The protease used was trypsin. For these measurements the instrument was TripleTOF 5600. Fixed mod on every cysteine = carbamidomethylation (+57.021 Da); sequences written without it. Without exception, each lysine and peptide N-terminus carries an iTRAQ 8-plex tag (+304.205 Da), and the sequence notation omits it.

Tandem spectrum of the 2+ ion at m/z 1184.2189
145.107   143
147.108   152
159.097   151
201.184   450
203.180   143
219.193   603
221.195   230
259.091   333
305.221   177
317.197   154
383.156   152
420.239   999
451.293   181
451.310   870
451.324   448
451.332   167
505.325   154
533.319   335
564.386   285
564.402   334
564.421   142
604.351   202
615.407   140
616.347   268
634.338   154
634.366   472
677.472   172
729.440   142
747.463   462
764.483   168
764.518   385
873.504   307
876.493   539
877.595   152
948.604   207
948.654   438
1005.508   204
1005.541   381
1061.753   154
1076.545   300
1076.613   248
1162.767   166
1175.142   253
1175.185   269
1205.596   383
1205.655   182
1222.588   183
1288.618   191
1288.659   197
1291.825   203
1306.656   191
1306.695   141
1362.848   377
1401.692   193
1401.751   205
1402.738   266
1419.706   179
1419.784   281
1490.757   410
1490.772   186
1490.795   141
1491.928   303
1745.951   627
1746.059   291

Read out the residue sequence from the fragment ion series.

The uncharged mass of the precursor at m/z 1184.2189 (2+) is 2366.423 Da.

From the C-terminus, the y series, with water plus one proton (19.018) as its origin:
y1 451.324: +432.306 = K(+304.21)
y2 564.402: +113.078 = L/I
y4 764.518: +200.116 = a gap (could be L/I + S, or T + V, in either order)
y5 877.595: +113.077 = L/I
y? 1162.767: +285.172 = an unread stretch
y? 1291.825: +129.058 = E
y? 1362.848: +71.023 = A
Spacing between the final y ion and MH+: 1004.58 = an unread stretch

Take a proton (1.007) as the start and read the b series from the N-terminus:
b1 420.239: +419.232 = D with the terminal +304.21
b2 533.319: +113.080 = L/I
b3 634.366: +101.047 = T
b4 747.463: +113.097 = L/I
b5 876.493: +129.030 = E
b6 1005.541: +129.048 = E
b? 1306.656: +301.115 = a gap (could be D + W, in either order)
b? 1490.795: +184.139 = a gap (could be A + L/I, in either order)

From b 1306.656, y 1162.767 and the neutral mass: 100.99 = T

Putting the steps together: DLTLEEAET[184.139]L[200.116]LK. This is not a full sequence. Each L may be isoleucine.

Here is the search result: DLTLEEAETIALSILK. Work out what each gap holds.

IA weighs 184.121, for the gap of 184.139.
SI weighs 200.116, for the gap of 200.116.
Its calculated mass is 2366.377 Da, and the precursor gives 2366.423.

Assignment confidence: confident, 99%
Peak identities: 420.24 = b1 | 451.32 = y1 | 505.33 = a2 | 533.32 = b2 | 564.40 = y2 | 634.37 = b3 | 729.44 = b4-H2O | 747.46 = b4 | 764.52 = y4 | 876.49 = b5 | 877.60 = y5 | 948.65 = y6 | 1005.54 = b6 | 1162.77 = y8 | 1175.19 = prec-H2O++ | 1288.66 = b9-H2O | 1291.83 = y9 | 1306.66 = b9 | 1362.85 = y10 | 1401.75 = b10-H2O | 1490.80 = b11